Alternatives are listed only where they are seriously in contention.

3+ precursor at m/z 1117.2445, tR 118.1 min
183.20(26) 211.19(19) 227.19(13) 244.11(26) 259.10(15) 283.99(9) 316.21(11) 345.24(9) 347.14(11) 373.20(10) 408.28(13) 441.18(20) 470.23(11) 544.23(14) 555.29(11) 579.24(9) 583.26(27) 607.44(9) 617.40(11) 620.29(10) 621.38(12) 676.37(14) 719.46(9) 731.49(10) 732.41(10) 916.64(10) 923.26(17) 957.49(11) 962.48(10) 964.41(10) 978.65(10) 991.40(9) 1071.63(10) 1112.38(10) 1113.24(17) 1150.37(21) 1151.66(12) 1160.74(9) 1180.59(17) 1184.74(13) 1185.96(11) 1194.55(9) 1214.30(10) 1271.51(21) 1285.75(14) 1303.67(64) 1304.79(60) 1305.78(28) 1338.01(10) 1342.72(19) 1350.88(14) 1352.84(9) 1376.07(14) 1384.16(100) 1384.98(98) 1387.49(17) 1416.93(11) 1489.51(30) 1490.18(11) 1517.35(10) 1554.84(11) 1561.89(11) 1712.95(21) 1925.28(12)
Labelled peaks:
b3	244.11
a4	345.24
y3	347.14
b4	373.20
b5	470.23
a6	555.29
b6	583.26
y5	620.29
y6	719.46
y24 3+	923.26
y22 2+	1271.51
y24 2+	1384.16
y26 2+	1489.51
y13	1554.84
y15	1712.95
y17	1925.28
Likeliest peptide: GGEEPLPEGLFWLLVTGHIPTEEQ(deam)VSWLSK
Confidence in the match: 0.45
Other contenders: GGEEPLPEGLFWLLVTGHIPTEEQVSWLSK isolated at M+1 (0.20)
The 1 Da shift has two readings: isotope or deamidation.

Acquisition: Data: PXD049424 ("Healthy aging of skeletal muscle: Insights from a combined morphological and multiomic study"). Sample organism: Homo sapiens. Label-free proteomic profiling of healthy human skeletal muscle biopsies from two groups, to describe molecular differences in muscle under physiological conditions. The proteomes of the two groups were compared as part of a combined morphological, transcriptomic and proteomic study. Experimental condition: material: skeletal muscle biopsy; clinical group: healthy (no neuromuscular disorder); extract: whole tissue protein lysate, tryptic digest. The protease here was trypsin. These are HCD spectra acquired on Orbitrap Fusion Lumos. Fragments were measured at unit resolution, so match them within 0.5 m/z.